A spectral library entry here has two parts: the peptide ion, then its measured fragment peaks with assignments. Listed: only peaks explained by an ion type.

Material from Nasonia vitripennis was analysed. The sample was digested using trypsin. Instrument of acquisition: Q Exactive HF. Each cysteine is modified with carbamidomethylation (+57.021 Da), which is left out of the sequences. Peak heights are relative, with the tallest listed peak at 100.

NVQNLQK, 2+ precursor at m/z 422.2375
72.081 [29] "V immonium"
84.081 [22] "K-NH3 immonium"
86.097 [39] "L/I immonium"
87.056 [12] "a1"
101.071 [10] "Q immonium"
129.102 [32] "y1-H2O"
130.086 [10] "y1-NH3"
147.112 [22] "y1"
186.123 [100] "a2"
214.118 [17] "b2"
228.134 [6] "VQ internal"
258.145 [7] "y2-NH3"
275.170 [8] "y2"
502.298 [11] "y4"
613.332 [16] "y5-NH3"
630.357 [20] "y5"
Assignment confidence: 0.98

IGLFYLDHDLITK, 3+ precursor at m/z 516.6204
120.081 [100] "F immonium"
129.102 [38] "y1-H2O"
130.086 [21] "y1-NH3"
136.076 [37] "Y immonium"
143.118 [54] "a2"
147.113 [39] "y1"
171.113 [48] "b2"
230.149 [12] "y2-H2O"
233.164 [23] "LF-CO internal"
248.160 [52] "y2"
261.159 [18] "LF internal"
283.144 [35] "FY-CO internal"
311.138 [18] "FY internal"
318.180 [37] "GLF internal"
474.329 [13] "y4"
477.766 [15] "y8++"
559.298 [42] "y9++"
589.356 [12] "y5"
632.831 [51] "y10++"
689.376 [13] "y11++"
717.883 [50] "y12++"
726.414 [28] "y6"
841.440 [55] "y7"
954.523 [54] "y8"
1074.524 [16] "b9"
1117.589 [38] "y9"
1187.604 [14] "b10"
Assignment confidence: 0.99

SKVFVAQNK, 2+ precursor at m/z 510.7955
72.082 [4] "V immonium"
84.081 [17] "K-NH3 immonium"
87.056 [3] "N immonium"
129.102 [100] "y1-H2O"
130.087 [6] "y1-NH3"
147.113 [8] "y1"
171.113 [4] "VA internal"
198.123 [9] "b2-H2O"
199.107 [3] "b2-NH3"
200.102 [3] "AQ internal"
216.134 [50] "b2"
219.149 [3] "VF-CO internal"
247.142 [5] "VF internal"
261.155 [9] "y2"
280.166 [4] "y5++"
297.192 [13] "b3-H2O"
314.145 [3] "AQN internal"
315.202 [23] "b3"
346.212 [3] "VFV internal"
371.205 [4] "y3-H2O"
372.189 [8] "y3-NH3"
389.214 [4] "y3"
460.252 [20] "y4"
462.273 [5] "b4"
559.319 [15] "y5"
706.387 [41] "y6"
805.457 [32] "y7"
Assignment confidence: 0.99

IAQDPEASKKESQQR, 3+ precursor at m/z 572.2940
157.133 [23] "a2"
175.119 [5] "y1"
185.128 [27] "b2"
244.092 [5] "QD internal"
315.128 [4] "AQD internal"
518.267 [6] "y4"
531.289 [13] "y9++"
644.338 [100] "y11++"
647.309 [13] "y5"
701.851 [33] "y12++"
756.871 [5] "y13-H2O++"
757.365 [27] "y13-NH3++"
765.876 [29] "y13++"
775.402 [6] "y6"
801.395 [59] "y14++"
990.525 [4] "y8"
Assignment confidence: 0.99